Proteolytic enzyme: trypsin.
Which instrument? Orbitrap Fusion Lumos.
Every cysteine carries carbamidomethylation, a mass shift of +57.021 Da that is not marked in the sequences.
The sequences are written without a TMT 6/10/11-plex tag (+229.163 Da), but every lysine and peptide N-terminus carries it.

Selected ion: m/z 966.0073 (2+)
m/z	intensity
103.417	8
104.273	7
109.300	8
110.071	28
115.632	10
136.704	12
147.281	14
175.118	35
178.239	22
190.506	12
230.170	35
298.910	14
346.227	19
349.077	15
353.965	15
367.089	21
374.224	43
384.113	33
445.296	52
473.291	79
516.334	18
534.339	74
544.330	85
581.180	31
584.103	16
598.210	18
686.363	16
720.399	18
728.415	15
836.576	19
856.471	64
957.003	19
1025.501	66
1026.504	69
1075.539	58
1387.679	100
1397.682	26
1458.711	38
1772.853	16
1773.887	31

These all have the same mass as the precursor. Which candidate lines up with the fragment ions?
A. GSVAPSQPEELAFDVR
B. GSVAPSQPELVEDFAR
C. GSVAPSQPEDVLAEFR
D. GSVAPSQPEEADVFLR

GSVAPSQPEEADVFLR (D).

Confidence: very high, 99%
Assigned peaks:
175.118  y1 +R
534.339  y4 +VFL
720.399  y6 +AD
1075.539  y9 +PEE
1387.679  y12 +PSQ
1458.711  y13 +A
374.224  b2 +GS
473.291  b3 +V
544.330  b4 +A
728.415  b6 +PS
856.471  b7 +Q
1397.682  b12
346.227  a2
445.296  a3
516.334  a4
957.003  precursor-H2O++
230.170  cleaved tag